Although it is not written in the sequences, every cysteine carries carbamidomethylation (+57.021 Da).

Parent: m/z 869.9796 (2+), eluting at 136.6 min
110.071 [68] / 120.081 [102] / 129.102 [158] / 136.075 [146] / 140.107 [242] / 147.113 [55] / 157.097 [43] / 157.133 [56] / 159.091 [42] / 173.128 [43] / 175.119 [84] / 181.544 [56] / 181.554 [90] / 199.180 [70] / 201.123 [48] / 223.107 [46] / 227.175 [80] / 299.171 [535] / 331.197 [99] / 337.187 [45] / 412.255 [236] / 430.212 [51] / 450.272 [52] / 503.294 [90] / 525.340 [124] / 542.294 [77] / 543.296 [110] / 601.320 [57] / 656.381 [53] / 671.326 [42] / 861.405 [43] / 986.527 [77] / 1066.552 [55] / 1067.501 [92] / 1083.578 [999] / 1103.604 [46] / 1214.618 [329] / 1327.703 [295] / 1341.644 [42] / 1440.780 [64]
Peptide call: GGK[Propionyl]IIMPPSALDQLSR (prob. 0.40)
Peak identities:
110.071 [68] [?] / 120.081 [102] [?] / 129.102 [158] [?] / 136.075 [146] [?] / 140.107 [242] [?] / 147.113 [55] [?] / 157.097 [43] [?] / 157.133 [56] [?] / 159.091 [42] [?] / 173.128 [43] [int(LS-CO)] / 175.119 [84] [y1] / 181.544 [56] [?] / 181.554 [90] [?] / 199.180 [70] [int(II-CO)] / 201.123 [48] [int(LS)] / 223.107 [46] [?] / 227.175 [80] [int(II)] / 299.171 [535] [b3] / 331.197 [99] [?] / 337.187 [45] [?] / 412.255 [236] [b4] / 430.212 [51] [?] / 450.272 [52] [?] / 503.294 [90] [y4] / 525.340 [124] [b5] / 542.294 [77] [y10++] / 543.296 [110] [?] / 601.320 [57] [?] / 656.381 [53] [b6] / 671.326 [42] [?] / 861.405 [43] [?] / 986.527 [77] [y9] / 1066.552 [55] [y10-NH3] / 1067.501 [92] [?] / 1083.578 [999] [y10] / 1103.604 [46] [?] / 1214.618 [329] [y11] / 1327.703 [295] [y12] / 1341.644 [42] [?] / 1440.780 [64] [y13]

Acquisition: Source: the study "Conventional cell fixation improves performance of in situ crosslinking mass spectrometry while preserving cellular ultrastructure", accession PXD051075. The study covers Escherichia coli and Homo sapiens. The sample: strain: A549; material: cells; treatment: no fixation; dose: 1 mM labeling reagent; time: 30 min labeling; medium: Ham's F-12K with 10% FBS. Digestion enzyme: trypsin. Mass spectrometer: Orbitrap Eclipse. Fragmentation method: HCD.